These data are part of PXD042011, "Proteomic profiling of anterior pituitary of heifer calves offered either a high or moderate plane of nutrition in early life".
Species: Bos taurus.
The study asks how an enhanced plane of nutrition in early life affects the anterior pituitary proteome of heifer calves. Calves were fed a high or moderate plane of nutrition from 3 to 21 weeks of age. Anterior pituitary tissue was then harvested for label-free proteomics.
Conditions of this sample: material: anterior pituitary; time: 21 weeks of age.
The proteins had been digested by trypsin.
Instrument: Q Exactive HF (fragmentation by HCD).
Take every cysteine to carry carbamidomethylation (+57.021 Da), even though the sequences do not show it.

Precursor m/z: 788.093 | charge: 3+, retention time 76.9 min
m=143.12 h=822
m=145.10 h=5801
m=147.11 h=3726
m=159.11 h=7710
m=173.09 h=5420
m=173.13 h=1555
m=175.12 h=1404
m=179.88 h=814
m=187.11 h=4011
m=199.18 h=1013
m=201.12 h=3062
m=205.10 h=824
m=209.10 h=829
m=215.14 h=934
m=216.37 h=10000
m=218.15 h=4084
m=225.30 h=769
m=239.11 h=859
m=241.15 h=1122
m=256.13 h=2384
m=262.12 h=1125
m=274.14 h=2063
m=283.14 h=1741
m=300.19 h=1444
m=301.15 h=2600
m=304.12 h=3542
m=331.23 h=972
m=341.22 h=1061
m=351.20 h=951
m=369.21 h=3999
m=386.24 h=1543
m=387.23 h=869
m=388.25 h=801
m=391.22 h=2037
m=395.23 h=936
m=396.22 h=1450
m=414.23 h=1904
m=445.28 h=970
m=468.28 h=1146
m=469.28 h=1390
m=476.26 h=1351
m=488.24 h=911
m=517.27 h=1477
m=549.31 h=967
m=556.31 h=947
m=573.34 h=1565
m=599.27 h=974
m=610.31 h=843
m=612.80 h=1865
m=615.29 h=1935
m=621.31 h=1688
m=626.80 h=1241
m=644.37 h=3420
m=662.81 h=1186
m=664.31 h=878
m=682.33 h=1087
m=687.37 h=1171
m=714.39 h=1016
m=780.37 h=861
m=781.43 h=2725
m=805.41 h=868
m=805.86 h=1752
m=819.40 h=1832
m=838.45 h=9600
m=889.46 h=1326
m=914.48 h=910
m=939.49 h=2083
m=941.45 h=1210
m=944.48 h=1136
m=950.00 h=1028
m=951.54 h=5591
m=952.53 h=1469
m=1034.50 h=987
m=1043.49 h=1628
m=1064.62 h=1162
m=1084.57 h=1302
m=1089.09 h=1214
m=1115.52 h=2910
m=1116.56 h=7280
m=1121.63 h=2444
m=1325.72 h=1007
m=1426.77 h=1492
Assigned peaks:
159.11 a2
1116.56 y10
187.11 b2
369.21 b4-H2O
147.11 y1
301.15 DGK internal
256.13 b3-H2O
274.14 b3
819.40 y7
1426.77 b14-H2O
300.19 VSL internal
889.46 y16 2+
468.28 b5-H2O
714.39 b14-NH3 2+
395.23 y3
387.23 b4
Ranked matches:
1. SVSLVVFLTDGKPTVGETHTFK 0.90
Formula: C108H172N26O33; Calculated mass: 2361.2580 Da; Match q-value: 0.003; Precursor neutral mass: 2361.257 Da; Residues the ladder does not order: S1-V2, F7-K12, P13-V15, G16-H19, T20-F21